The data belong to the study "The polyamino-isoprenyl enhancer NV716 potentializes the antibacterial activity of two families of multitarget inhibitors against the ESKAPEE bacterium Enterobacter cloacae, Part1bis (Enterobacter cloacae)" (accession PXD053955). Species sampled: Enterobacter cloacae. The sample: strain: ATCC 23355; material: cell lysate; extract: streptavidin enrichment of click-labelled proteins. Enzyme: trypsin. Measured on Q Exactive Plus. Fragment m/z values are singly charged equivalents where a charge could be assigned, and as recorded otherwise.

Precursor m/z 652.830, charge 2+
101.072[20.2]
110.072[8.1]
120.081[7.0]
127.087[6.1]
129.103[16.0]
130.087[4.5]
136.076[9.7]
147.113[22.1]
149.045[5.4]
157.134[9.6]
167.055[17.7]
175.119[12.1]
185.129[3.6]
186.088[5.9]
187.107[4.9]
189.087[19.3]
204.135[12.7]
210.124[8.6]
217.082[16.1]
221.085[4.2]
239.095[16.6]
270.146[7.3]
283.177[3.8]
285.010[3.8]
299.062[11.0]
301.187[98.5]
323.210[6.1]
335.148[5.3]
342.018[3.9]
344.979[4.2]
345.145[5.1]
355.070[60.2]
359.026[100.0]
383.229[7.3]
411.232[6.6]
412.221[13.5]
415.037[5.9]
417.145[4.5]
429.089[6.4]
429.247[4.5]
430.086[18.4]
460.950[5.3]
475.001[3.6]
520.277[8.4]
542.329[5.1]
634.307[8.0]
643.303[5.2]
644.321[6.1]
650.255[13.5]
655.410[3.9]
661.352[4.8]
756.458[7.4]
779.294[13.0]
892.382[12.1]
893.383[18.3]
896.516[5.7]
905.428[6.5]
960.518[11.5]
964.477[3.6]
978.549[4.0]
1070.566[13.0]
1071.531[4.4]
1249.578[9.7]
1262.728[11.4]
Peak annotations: 147.113 (y1 +K); 204.135 (y2 +G); 301.187 (y3 +P); 429.247 (y4 +Q); 542.329 (y5 +L); 655.410 (y6 +L); 756.458 (y7 +T); 960.518 (y9 +GM[+15.9949]); 217.082 (b2 +SE); 345.145 (b3 +Q); 129.103 (y1-H2O); 130.087 (y1-NH3); 187.107 (y2-NH3); 283.177 (y3-H2O); 412.221 (y4-NH3); 896.516 (y9-CH4SO); 1070.566 (y10-H2O); 189.087 (a2); 644.321 (precursor-NH3(2+)); 101.072 (imm(Q))
Match: SEQGM[+15.9949]TLLQPGK
Probability correct: 50%
Not ruled out: SEQGM[+15.9949]TLIQPGK (confidence 50%)
The I/L forms fit the peaks equally well.
Measured neutral mass: 1303.645 Da